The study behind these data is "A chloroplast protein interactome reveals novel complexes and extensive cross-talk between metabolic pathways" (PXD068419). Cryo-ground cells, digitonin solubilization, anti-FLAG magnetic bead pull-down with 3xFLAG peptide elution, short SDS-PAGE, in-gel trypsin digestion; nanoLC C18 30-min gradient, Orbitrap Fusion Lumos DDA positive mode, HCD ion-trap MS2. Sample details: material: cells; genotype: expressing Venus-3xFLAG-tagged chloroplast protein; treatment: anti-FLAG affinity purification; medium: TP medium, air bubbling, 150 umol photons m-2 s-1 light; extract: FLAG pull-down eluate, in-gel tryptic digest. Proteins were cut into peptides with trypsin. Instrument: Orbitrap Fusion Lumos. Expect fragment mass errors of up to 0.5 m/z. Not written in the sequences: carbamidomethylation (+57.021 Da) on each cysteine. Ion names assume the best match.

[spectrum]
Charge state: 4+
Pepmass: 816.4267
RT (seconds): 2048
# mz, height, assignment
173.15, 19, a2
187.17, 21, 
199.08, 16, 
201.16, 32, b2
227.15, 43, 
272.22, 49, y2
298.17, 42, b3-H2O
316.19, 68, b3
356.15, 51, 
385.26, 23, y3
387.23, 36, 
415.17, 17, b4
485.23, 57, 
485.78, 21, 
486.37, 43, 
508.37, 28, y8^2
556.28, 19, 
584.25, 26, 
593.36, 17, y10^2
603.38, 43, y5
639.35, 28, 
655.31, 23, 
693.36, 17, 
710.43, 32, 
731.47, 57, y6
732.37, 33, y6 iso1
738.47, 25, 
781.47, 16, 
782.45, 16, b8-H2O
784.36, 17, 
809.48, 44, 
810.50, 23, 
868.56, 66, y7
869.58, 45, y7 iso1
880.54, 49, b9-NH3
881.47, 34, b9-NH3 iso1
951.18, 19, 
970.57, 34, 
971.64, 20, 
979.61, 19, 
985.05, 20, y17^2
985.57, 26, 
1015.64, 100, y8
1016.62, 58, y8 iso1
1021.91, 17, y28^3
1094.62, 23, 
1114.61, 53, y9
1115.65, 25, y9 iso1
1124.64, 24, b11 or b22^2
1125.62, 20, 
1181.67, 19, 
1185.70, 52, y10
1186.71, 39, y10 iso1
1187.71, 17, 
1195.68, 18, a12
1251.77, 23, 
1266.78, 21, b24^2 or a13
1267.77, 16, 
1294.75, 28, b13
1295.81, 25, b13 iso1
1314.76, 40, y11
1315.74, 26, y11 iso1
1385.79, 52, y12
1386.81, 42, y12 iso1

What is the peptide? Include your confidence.
LSDVAASRPINVAPEEEVAEAVFHQAFIPR
Match confidence: 99%
Other candidates: -

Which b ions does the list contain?
b2, b3, b4 and b13.

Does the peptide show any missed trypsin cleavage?
Zero missed sites.